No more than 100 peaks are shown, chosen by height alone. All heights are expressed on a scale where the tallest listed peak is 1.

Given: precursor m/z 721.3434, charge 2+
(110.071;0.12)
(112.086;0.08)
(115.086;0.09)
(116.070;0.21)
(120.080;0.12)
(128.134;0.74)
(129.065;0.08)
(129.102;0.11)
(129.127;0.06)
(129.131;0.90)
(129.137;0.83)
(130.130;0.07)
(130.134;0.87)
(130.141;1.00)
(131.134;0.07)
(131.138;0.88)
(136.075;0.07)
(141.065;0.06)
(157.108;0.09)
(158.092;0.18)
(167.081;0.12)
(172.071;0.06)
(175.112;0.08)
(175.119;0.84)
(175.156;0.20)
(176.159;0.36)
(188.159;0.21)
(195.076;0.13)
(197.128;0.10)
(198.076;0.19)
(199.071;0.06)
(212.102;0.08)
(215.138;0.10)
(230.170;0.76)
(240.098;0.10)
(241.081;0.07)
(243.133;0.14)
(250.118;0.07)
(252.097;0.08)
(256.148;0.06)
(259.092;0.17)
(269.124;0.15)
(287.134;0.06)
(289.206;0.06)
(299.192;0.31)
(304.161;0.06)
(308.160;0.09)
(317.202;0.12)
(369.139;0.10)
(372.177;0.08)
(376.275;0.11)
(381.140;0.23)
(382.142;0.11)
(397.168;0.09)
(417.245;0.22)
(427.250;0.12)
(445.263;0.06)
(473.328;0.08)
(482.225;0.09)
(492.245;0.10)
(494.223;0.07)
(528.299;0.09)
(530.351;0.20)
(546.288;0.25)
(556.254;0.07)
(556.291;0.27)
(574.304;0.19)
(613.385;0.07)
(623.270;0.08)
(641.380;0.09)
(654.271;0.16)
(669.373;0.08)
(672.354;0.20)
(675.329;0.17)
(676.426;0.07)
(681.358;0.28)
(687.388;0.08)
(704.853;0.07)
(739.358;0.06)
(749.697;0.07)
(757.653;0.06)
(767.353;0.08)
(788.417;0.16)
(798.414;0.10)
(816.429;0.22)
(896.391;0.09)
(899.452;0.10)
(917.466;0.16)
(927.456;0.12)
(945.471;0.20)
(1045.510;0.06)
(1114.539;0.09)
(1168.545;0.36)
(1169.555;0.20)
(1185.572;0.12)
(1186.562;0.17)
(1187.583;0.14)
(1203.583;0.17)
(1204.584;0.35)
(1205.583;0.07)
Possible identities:
1. [+229.1629]-S[+79.9663]QEIEELER: confident
Chemical formula: C54[13C]4H98N14[15N]O25P
Theoretical neutral mass: 1440.6700 Da
Mass error: +1.5 ppm
Matched intensity: 54%
Protein: CBP80/20-dependent translation initiation factor (CTIF, O43310)
Position in protein: 18-26
Measured neutral mass: 1440.672 Da
Fragment matches: immonium R-17 112.086, tag reporter 128.134, tag reporter 129.127, tag reporter 129.131, tag reporter 129.137, tag reporter 130.130, tag reporter 130.134, tag reporter 130.141, tag reporter 131.134, tag reporter 131.138, y(1)-18 157.108, y(1)-17 158.092, y(1) 175.119, intact tag 230.170, y(2)-17 287.134, y(2) 304.161, internal-EIE 372.177, b(1) 397.168, y(3) 417.245, b(2)-98 427.250, y(4) 546.288, b(3)-98 556.291, b(3) 654.271, b(4)-98 669.373, precursor-98^2+ 672.354, y(5) 675.329, a(4) 739.358, b(4) 767.353, y(6) 788.417, b(5)-98 798.414, b(5) 896.391, y(7)-18 899.452, y(7) 917.466, b(6)-98 927.456, y(8) 1045.510

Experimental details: The analysed material came from Homo sapiens. Sample details: strain: KKU-100; material: biliary tract cancer cells; extract: IMAC phosphopeptide enrichment. Proteolysis was carried out with trypsin. The instrument in this experiment was Q Exactive.